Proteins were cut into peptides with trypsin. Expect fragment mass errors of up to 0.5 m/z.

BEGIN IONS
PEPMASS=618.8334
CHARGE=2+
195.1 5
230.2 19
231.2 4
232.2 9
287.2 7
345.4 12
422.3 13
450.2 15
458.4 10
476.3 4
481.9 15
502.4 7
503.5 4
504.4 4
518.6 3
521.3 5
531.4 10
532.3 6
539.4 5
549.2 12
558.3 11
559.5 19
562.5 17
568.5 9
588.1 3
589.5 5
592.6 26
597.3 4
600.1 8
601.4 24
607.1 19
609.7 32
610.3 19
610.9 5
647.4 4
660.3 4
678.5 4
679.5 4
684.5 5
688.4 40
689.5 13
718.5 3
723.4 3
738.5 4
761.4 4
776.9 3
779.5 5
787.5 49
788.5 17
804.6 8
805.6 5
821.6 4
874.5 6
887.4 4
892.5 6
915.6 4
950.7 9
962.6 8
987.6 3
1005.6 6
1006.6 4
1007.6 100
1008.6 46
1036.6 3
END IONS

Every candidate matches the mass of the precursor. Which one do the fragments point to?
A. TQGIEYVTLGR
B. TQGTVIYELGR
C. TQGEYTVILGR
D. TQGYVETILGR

It's D: TQGYVETILGR.

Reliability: 0.99
Ion assignments:
| m/z | ion |
|---|---|
| 232.2 | y2 |
| 345.4 | y3 |
| 458.4 | y4 |
| 559.5 | y5 |
| 688.4 | y6 |
| 787.5 | y7 |
| 950.7 | y8 |
| 1007.6 | y9 |
| 504.4 | y9++ |
| 568.5 | y10++ |
| 230.2 | b2 |
| 287.2 | b3 |
| 450.2 | b4 |
| 549.2 | b5 |
| 678.5 | b6 |
| 779.5 | b7 |
| 892.5 | b8 |
| 1005.6 | b9 |
| 531.4 | b5-H2O |
| 660.3 | b6-H2O |
| 761.4 | b7-H2O |
| 874.5 | b8-H2O |
| 987.6 | b9-H2O |
| 422.3 | a4 |
| 521.3 | a5 |
| 609.7 | precursor-H2O++ |
| 689.5 | y6 isotope |
| 788.5 | y7 isotope |
| 1006.6 | b9 isotope |
| 1008.6 | y9 isotope |